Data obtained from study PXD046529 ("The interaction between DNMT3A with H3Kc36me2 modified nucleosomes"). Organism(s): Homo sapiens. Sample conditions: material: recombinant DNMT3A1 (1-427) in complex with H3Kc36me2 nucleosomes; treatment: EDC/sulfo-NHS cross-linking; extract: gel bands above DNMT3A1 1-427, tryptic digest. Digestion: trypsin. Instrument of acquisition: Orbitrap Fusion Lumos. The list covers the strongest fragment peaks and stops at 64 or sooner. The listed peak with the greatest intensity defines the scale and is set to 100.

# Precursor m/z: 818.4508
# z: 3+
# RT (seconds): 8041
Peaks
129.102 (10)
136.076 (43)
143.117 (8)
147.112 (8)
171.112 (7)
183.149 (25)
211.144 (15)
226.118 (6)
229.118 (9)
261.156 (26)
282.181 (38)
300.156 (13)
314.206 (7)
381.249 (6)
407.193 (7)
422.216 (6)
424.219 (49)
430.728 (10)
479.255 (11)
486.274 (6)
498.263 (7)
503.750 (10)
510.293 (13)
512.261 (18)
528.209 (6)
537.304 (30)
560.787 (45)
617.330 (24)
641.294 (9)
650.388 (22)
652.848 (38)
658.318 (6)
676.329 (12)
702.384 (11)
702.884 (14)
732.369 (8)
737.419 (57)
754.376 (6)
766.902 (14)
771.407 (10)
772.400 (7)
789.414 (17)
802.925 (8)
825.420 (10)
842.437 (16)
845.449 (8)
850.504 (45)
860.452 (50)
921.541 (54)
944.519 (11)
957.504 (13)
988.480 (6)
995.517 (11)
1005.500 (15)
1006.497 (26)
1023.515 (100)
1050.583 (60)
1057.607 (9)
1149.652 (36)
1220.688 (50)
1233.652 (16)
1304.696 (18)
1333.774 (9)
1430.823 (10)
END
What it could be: no reliable match